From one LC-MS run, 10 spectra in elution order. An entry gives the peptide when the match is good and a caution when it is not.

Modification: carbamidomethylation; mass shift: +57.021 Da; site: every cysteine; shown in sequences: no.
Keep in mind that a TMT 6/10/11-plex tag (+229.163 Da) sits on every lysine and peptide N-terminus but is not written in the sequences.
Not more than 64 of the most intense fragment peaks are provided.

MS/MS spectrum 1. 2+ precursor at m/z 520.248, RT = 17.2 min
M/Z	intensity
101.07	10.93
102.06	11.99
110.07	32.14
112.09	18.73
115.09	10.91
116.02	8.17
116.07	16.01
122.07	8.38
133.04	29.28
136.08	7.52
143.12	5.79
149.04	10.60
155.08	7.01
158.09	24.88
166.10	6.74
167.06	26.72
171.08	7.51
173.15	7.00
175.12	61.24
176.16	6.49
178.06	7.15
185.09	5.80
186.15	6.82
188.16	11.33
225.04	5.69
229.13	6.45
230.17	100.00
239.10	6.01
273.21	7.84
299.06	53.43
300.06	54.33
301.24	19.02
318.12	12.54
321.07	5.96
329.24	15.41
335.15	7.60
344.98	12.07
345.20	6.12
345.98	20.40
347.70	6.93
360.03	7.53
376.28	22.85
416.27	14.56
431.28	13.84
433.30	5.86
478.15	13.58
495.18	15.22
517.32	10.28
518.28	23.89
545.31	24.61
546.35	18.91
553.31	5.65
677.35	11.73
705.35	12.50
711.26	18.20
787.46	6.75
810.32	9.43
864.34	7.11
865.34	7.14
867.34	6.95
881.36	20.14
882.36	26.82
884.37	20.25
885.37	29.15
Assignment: not identified
Measured neutral mass: 1038.481 Da

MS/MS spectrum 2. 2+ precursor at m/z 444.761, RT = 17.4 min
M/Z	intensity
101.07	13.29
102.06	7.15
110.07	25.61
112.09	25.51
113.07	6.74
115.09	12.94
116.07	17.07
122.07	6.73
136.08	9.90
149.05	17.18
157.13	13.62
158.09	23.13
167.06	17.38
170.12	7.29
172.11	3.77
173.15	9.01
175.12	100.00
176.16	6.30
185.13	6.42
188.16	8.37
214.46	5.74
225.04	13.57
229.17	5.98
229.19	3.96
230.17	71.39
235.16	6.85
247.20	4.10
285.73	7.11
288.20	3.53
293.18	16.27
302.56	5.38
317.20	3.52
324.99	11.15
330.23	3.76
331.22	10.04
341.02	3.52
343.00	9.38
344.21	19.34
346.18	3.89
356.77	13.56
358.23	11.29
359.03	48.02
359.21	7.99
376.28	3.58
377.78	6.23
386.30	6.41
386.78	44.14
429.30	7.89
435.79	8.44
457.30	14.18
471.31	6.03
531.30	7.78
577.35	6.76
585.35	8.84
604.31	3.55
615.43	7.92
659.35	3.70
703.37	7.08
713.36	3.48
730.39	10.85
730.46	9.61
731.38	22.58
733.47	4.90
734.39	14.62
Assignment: not identified
Measured neutral mass: 887.507 Da

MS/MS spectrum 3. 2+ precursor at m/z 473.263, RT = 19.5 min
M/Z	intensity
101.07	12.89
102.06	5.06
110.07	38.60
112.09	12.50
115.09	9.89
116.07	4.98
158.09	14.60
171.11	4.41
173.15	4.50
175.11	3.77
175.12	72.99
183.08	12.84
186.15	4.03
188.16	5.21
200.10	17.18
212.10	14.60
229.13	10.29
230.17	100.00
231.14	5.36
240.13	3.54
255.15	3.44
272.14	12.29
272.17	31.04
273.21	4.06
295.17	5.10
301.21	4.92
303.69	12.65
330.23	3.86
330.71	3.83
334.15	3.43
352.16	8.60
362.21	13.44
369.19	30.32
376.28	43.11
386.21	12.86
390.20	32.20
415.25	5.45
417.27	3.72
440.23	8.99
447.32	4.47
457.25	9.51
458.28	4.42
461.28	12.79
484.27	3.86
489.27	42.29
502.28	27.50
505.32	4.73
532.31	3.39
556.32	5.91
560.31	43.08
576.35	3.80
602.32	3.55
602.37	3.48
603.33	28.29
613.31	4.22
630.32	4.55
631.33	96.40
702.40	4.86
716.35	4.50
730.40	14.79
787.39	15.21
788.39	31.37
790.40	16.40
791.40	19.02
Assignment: no peptide assigned
Measured neutral mass: 944.511 Da

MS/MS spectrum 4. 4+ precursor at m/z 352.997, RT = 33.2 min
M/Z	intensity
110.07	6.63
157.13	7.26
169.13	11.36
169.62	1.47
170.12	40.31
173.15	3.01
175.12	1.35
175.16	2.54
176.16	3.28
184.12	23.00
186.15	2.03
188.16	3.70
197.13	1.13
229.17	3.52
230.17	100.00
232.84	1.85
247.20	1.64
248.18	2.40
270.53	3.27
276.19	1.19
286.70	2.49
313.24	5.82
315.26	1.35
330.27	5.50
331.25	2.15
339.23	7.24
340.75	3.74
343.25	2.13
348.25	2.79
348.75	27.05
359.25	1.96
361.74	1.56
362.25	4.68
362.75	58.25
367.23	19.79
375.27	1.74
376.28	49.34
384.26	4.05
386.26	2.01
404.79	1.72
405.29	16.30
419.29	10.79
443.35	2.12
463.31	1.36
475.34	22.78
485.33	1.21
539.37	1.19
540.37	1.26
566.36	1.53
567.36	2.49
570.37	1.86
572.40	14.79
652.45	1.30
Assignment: unidentified
Measured neutral mass: 1407.959 Da

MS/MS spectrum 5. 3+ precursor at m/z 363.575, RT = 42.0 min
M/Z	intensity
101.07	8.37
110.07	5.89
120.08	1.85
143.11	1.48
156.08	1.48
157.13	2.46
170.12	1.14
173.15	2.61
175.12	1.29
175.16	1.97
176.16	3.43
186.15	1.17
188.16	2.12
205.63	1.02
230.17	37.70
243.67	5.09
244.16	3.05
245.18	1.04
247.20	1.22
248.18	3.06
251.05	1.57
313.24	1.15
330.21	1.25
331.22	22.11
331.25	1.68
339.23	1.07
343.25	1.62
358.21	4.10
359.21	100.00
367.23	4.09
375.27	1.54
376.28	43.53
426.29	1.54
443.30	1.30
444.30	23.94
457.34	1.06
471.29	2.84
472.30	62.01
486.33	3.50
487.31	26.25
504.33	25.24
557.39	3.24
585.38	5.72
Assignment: unassigned
Measured neutral mass: 1087.703 Da

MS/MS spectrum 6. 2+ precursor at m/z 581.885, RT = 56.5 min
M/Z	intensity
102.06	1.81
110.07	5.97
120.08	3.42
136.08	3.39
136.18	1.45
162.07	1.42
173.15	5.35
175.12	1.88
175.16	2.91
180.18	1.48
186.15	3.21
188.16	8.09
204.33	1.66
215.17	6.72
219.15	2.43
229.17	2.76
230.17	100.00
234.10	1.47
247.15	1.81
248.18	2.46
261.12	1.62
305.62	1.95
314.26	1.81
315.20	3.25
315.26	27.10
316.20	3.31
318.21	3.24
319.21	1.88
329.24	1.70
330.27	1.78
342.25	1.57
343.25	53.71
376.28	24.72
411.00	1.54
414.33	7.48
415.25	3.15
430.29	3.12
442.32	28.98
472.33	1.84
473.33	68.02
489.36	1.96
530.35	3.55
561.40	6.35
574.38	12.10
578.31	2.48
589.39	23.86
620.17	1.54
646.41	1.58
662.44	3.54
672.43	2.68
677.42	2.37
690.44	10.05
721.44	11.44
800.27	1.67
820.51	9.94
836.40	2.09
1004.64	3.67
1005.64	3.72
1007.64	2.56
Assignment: none found
Measured neutral mass: 1161.755 Da

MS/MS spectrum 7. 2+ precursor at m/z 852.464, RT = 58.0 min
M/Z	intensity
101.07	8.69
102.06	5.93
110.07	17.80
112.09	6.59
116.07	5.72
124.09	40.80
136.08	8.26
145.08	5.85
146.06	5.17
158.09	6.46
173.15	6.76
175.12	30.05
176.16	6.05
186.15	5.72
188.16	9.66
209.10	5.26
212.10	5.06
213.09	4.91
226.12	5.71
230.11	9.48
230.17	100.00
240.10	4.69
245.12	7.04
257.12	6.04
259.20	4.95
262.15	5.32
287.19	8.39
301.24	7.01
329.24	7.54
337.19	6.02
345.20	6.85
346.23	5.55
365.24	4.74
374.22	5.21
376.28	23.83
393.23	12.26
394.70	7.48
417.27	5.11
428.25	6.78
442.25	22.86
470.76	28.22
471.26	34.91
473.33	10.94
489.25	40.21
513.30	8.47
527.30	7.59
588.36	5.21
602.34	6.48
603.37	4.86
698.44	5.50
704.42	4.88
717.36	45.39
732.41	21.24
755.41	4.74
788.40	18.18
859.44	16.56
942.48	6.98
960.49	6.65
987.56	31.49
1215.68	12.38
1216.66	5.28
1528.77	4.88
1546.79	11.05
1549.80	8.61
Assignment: unidentified
Measured neutral mass: 1702.913 Da

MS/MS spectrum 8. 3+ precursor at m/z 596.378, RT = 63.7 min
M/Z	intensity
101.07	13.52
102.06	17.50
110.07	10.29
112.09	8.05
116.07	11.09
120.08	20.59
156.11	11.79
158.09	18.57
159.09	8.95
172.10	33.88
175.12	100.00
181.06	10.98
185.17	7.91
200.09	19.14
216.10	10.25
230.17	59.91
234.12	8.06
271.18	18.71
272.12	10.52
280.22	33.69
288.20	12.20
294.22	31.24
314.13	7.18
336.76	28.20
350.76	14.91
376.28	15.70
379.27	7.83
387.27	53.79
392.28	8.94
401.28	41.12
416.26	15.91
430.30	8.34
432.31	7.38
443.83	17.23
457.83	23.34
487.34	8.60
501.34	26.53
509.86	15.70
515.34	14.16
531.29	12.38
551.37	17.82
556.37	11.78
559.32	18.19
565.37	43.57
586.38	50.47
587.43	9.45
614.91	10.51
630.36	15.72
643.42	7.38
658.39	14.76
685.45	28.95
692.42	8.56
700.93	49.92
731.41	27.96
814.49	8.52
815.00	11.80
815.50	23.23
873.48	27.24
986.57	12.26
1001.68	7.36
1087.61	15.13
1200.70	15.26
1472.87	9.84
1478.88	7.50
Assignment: SVRLWKVGDLR
Chance of being right: 0.45
Alternatives: GSEAIVSIRRIK (prob. 0.10)
Measured neutral mass: 1786.112 Da
Identified fragments (first sequence):
mz,ion
112.09,immonium R-NH3
158.09,y(1)-NH3
159.09,immonium W
175.12,y(1)
230.17,intact tag
271.18,y(2)-NH3
288.20,y(2)
559.32,y(5)

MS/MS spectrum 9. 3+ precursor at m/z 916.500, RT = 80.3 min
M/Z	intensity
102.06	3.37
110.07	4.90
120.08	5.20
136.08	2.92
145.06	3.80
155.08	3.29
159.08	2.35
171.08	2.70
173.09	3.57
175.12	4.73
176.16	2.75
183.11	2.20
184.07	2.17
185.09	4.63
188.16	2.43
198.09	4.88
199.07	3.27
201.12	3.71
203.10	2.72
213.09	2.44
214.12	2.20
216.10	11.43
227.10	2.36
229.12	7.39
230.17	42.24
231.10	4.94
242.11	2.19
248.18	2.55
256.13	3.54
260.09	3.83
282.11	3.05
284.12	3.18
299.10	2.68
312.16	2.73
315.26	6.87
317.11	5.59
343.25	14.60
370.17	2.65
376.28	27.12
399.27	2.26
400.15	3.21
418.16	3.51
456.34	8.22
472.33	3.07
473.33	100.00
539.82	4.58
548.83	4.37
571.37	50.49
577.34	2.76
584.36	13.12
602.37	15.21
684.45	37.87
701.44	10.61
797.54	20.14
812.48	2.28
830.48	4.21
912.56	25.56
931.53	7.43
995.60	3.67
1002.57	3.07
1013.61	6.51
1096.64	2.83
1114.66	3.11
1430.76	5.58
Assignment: not identified
Measured neutral mass: 2746.478 Da

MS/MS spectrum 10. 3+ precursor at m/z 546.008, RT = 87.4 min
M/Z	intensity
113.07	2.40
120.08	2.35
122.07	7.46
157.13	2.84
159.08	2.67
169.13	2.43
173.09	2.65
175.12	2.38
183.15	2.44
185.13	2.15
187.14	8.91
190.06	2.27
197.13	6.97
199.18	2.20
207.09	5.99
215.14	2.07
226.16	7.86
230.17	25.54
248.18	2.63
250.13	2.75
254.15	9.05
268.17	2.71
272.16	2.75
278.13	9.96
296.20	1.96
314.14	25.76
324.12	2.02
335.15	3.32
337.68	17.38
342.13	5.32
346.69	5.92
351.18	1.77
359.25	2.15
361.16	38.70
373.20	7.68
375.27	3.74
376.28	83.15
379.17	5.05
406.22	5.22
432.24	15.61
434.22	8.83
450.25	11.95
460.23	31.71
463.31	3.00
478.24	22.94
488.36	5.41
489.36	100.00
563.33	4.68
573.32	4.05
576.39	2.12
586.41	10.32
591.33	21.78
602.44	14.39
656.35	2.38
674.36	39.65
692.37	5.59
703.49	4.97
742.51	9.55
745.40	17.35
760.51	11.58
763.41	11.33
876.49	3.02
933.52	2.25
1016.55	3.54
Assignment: unidentified
Measured neutral mass: 1635.002 Da

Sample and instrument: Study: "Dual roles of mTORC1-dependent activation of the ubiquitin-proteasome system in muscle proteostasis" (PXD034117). Source species: Mus musculus. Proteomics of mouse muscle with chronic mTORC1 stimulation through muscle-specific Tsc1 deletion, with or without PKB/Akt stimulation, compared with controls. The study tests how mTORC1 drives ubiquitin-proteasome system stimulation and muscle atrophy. Sample details: material: skeletal muscle. Digestion protease: trypsin. The instrument in this experiment was Q Exactive HF.